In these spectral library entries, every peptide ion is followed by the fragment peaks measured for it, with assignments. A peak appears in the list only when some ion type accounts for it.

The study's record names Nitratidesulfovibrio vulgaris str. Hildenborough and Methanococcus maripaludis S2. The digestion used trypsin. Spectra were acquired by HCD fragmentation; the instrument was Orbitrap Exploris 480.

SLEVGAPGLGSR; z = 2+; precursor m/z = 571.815
102.0555[34] E immonium
155.0823[16] internal PG
173.1291[534] a2
175.1197[46] y1
183.1143[42] b2-H2O
201.1241[502] b2
211.1085[18] internal EV-H2O
228.1360[18] internal VGA
229.1206[27] internal EV
243.1355[26] internal LE
268.1301[29] internal EVG-H2O
286.1418[23] internal EVG
293.6703[88] y6 2+
312.1585[20] b3-H2O
319.1739[32] y3
329.1865[23] y7 2+
330.1675[320] b3
357.1765[17] internal EVGA
468.2454[26] b5-H2O
486.2597[21] b5
489.2812[39] y5
569.3059[62] y6-NH3
586.3333[726] y6
657.3693[137] y7
714.3921[1000] y8
813.4618[478] y9
924.4969[35] y10-H2O
942.5035[319] y10
Estimated confidence: 0.99

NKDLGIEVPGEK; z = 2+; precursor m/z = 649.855
129.1024[490] y1-H2O
130.0866[63] y1-NH3
147.1129[108] y1
226.1190[202] b2-NH3
243.1458[147] b2
284.1244[78] internal PGE
333.1776[46] y3
340.1634[54] b3-H2O
341.1461[69] b3-NH3
358.1725[224] b3
412.2194[45] y4-H2O
430.2305[1000] y4
471.2568[106] b4
529.2996[150] y5
592.8318[132] y11 2+
658.3412[155] y6
770.4095[48] b7
771.4288[89] y7
828.4470[412] y8
869.4774[111] b8
941.5295[325] y9
1056.5593[504] y10
Estimated confidence: 0.99

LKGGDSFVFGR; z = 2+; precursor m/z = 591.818
120.0815[56] F immonium
175.1198[95] y1
225.1618[26] b2-NH3
242.1874[76] b2
362.1809[21] y3-NH3
379.2116[38] y3
478.2823[28] y4
526.7652[45] y10-NH3 2+
535.2769[375] y10 2+
583.3049[24] precursor-NH3 2+
625.3522[27] y5
712.3802[144] y6
827.4078[30] y7
941.4515[1000] y9
1069.5486[27] y10
Estimated confidence: 0.99

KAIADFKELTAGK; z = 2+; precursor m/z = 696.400
101.1078[120] a1
129.1024[1000] y1-H2O
130.0866[112] y1-NH3
147.1134[279] y1
182.1296[99] b2-H2O
183.1131[119] b2-NH3
200.1383[221] b2
204.1347[388] y2
258.1461[101] y3-NH3
275.1724[328] y3
285.2296[103] a3
295.2132[179] b3-H2O
313.2240[286] b3
376.2187[267] y4
384.2615[264] b4
489.3063[169] y5
499.2882[285] b5
540.2919[140] y10 2+
596.8335[704] y11 2+
618.3544[193] y6
632.3509[625] y12 2+
646.3597[111] b6
687.3961[419] precursor-H2O 2+
687.8891[585] precursor-NH3 2+
746.4383[218] y7
893.5114[382] y8
903.4914[133] b8
1008.5361[545] y9
1016.5752[221] b9
1061.5759[83] y10-H2O
1079.5751[985] y10
1117.6271[118] b10
1188.6550[207] b11
1192.6594[535] y11
1245.6835[133] b12
1263.7009[477] y12
Estimated confidence: 0.99